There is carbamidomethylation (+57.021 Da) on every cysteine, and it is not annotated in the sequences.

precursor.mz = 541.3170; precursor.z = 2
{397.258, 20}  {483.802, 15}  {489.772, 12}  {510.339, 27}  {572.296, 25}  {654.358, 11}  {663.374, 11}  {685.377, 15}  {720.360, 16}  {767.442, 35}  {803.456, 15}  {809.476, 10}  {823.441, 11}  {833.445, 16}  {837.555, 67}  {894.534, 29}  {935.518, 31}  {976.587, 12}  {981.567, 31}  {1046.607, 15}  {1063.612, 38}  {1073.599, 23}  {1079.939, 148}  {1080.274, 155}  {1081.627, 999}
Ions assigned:
m/z 1081.63: parent+
m/z 837.56: y6+
m/z 935.52: b7+
m/z 510.34: y4+
m/z 572.30: b4+
m/z 397.26: y3+
m/z 685.38: b5+
m/z 483.80: y7++
Suggested sequence: DEK(+86.04)ILHIK - very low

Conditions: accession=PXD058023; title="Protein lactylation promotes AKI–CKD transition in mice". The sample was prepared from Mus musculus. Experimental condition: material: kidney. The digestion used trypsin. Spectra from timsTOF Pro. The peak lists were processed by MaxQuant, which moves fragments of known charge to their 1+ m/z.